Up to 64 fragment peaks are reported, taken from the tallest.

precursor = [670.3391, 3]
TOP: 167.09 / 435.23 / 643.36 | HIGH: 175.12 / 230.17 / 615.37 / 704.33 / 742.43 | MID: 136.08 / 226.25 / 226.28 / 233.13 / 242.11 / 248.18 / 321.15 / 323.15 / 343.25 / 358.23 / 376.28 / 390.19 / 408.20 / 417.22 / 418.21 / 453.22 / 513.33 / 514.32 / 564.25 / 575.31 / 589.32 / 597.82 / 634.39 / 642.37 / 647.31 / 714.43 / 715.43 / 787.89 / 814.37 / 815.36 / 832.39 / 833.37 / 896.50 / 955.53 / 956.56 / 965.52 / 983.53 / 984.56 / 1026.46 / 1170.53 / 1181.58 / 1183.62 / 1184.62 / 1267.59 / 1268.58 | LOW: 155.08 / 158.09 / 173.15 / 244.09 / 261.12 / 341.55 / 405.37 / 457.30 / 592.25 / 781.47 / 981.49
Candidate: (+229.16)-GLGGEVPGSH(+57.02)QGPDPYR, fairly high, 90%
Elemental formula: C84[13C]4H134N25[15N]O28; Theoretical neutral mass: 2007.9965 Da; Cleavages seen: 12 of 16; Measured neutral mass: 2007.995 Da; Stretches of unproven order: G1-G3, P13-D14, P15-Y16
What each peak is: 136.08: imm Y, 155.08: internal PG, 158.09: y1-NH3, 175.12: y1, 230.17: whole tag, 233.13: internal PY-CO, 242.11: internal PGS, 244.09: internal GGE, 261.12: internal PY, 321.15: y2-NH3, 323.15: internal H(+57.02)Q, 417.22: y3-H2O, 418.21: y3-NH3, 435.23: y3, 457.30: b3, 514.32: b4, 564.25: internal PGSH(+57.02)Q, 589.32: b10^2, 615.37: a5, 643.36: b5, 647.31: y5, 704.33: y6, 714.43: a6, 742.43: b6, 787.89: b14^2, 832.39: y7, 896.50: b8, 965.52: b9-H2O, 983.53: b9, 1170.53: y10, 1267.59: y11, 1268.58: y11 M+1

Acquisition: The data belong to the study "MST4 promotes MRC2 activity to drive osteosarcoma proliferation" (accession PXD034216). Origin (species): Homo sapiens. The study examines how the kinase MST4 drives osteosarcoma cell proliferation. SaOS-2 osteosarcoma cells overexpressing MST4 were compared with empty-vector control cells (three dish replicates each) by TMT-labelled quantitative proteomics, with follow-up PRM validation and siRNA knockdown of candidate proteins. Recorded for this sample: strain: SaOS-2; material: osteosarcoma cells; tmt mix: MST4 overexpression and empty vector control, three replicates each. Proteolysis: trypsin. Setup: Orbitrap Fusion, HCD.